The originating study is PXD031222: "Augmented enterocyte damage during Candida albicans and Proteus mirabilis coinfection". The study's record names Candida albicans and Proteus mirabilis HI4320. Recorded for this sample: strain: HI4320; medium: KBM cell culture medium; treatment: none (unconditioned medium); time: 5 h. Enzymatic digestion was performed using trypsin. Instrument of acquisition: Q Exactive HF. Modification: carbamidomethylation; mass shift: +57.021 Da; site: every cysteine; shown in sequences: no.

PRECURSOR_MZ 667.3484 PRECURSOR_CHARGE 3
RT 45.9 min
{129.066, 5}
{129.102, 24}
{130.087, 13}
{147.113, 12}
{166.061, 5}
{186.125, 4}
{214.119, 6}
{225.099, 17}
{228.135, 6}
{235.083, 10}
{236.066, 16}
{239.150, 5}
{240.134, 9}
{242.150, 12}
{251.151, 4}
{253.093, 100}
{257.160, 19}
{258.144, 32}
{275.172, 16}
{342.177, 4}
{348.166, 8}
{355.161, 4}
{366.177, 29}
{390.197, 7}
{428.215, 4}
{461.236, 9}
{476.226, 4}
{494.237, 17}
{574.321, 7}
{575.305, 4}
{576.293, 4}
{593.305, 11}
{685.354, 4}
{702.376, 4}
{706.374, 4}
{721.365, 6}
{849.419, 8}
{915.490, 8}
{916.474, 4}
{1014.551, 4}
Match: DHLQVQQHVNVQLADQK
Confidence in the match: 99%
Runners-up: none in contention
PTMs: none
Monoisotopic mass: 1999.0235 Da
From protein: Molybdenum transport regulatory protein (modR, B4EST5)
Order not shown by the fragments: D1-H2, N10-V11
Explained peaks:
253.09  b2
258.14  y2-NH3
366.18  b3
129.10  y1-H2O
257.16  y2-H2O
494.24  b4
225.10  a2
275.17  y2
130.09  y1-NH3
242.15  int(LQ)
147.11  y1
593.31  b5
235.08  b2-H2O
461.24  y4
348.17  b3-H2O
849.42  b7
915.49  y8
390.20  y3
574.32  y5
721.37  b6
214.12  int(VN)
228.14  int(QV)
702.38  y6
342.18  int(NVQ)
1014.55  y9
428.22  int(QLAD)
476.23  b4-H2O
186.13  int(VN-CO)
685.35  y6-NH3
251.15  int(HL)